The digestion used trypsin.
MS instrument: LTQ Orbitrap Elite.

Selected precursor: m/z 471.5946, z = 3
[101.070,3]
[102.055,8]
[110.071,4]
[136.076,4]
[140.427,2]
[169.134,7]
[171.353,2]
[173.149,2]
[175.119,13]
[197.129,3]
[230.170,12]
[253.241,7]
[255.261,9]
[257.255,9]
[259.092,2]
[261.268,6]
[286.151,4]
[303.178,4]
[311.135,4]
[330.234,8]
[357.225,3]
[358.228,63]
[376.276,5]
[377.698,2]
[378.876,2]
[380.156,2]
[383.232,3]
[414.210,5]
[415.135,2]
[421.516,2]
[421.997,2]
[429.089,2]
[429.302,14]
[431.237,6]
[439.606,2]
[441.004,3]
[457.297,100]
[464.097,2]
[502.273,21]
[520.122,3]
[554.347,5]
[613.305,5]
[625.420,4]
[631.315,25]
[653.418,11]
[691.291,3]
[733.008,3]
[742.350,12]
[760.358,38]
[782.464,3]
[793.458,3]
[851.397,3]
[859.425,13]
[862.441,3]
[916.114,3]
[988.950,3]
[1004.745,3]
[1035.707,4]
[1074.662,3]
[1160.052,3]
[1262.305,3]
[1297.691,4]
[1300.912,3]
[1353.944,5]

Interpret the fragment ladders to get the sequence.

The precursor is at m/z 471.5946, its charge is 3+, and its neutral mass is 1411.762 Da.

y series | from C-terminus | start H2O + H+ (19.018):
y1 175.119: +156.101 = R
y2 303.178: +128.059 = Q
y3 431.237: +128.059 = Q
y4 502.273: +71.036 = A
y5 631.315: +129.042 = E
y6 760.358: +129.043 = E
y7 859.425: +99.067 = V
Mass difference, last y ion to MH+: 553.34 = a gap that this step does not resolve

b series | from N-terminus | start H+ (1.007):
b1 358.228: +357.221 = Q with the terminal +229.16
b2 457.297: +99.069 = V
b3 554.347: +97.050 = P
b4 653.418: +99.071 = V
b5 782.464: +129.046 = E

Record: peptide [TMT6plex]-QVPVEEAQQR, matched; mass 1411.762 Da, calculated.

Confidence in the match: almost certain
Peak labels: 101.070 is imm Q | 102.055 is imm E | 169.134 is int(VP-CO) | 175.119 is y1+ | 197.129 is int(VP) | 230.170 is cleaved tag | 259.092 is int(EE) | 286.151 is y2-NH3+ | 303.178 is y2+ | 330.234 is a1+ | 358.228 is b1+ | 414.210 is y3-NH3+ | 429.302 is a2+ | 431.237 is y3+ | 457.297 is b2+ | 502.273 is y4+ | 554.347 is b3+ | 613.305 is y5-H2O+ | 625.420 is a4+ | 631.315 is y5+ | 653.418 is b4+ | 742.350 is y6-H2O+ | 760.358 is y6+ | 782.464 is b5+ | 859.425 is y7+